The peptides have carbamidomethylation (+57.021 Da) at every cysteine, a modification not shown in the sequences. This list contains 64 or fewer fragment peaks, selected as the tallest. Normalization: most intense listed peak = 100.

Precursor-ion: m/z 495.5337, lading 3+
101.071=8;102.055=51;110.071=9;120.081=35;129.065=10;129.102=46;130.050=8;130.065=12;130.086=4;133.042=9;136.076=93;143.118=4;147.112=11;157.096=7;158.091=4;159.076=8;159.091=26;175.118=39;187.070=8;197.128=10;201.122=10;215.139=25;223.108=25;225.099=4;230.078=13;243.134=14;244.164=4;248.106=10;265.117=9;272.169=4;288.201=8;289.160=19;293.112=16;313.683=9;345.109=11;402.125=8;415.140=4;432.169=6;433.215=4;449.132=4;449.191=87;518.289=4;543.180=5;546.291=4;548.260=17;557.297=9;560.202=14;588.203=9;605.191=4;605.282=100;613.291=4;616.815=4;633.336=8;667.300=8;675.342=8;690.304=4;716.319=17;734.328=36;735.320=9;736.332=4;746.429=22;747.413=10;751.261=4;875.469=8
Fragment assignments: [(175.118, "y1 +R"), (289.160, "y2 +N"), (449.191, "y3 +C"), (225.099, "y3^2"), (548.260, "y4 +V"), (605.282, "y5 +G"), (734.328, "y6 +E"), (230.078, "b2 +ND"), (402.125, "b4 +DG"), (588.203, "b5 +W"), (751.261, "b6 +Y"), (158.091, "y1-NH3"), (432.169, "y3-NH3"), (716.319, "y6-H2O"), (129.102, "internal GV-CO"), (157.096, "internal GV"), (159.076, "internal EG-CO"), (187.070, "internal EG"), (265.117, "internal YE-CO"), (293.112, "internal YE"), (102.055, "immonium E"), (133.042, "immonium C(cam)"), (136.076, "immonium Y"), (159.091, "immonium W")]
Likeliest peptide: NDDGWYEGVCNR
Certainty: 0.99
Modified residues: only the fixed ones
Elemental formula: C61H85N19O23S
Calculated mass: 1483.5786 Da
Share of listed intensity explained: 63%
Precursor neutral mass: 1483.579 Da
Residues whose order the peaks leave open: N1-D2, D3-G4

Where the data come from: The specimen is from Homo sapiens. Recorded for this sample: material: colorectal tissue, microdissected cells (FFPE); clinical group: normal mucosa. Digestion was done with trypsin. The technique used to fragment the peptides was HCD.